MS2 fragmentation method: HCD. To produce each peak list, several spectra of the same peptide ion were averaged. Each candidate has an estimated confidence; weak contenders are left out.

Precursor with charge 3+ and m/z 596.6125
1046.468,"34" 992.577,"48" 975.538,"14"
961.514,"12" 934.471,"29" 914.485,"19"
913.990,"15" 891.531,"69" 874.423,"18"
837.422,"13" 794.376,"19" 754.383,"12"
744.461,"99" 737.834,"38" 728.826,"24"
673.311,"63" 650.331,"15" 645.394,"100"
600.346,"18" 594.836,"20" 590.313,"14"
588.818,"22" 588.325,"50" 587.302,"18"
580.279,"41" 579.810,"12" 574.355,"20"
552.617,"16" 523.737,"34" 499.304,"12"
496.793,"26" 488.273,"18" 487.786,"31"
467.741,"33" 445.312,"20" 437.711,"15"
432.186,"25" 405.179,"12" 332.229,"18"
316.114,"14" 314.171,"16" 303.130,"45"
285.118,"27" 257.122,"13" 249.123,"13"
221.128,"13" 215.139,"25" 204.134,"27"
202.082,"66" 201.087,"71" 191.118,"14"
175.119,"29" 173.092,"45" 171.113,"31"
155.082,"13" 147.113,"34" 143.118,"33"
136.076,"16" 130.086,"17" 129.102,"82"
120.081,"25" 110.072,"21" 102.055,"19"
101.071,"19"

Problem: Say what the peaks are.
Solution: 175.119: y1 | 650.331: y6 | 874.423: y8 | 437.711: y8++ | 1046.468: y10 | 523.737: y10++ | 580.279: y11++ | 673.311: y13++ | 737.834: y14++ | 794.376: y15++ | 201.087: b2 | 314.171: b3 | 728.826: y14-H2O++ | 173.092: a2 | 316.114: int EGE | 405.179: int MGL(+31.99)A | 102.055: immonium E | 110.072: immonium H

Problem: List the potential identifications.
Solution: AEIEGEIGDSHMGL(+31.99)AAR, probability 99%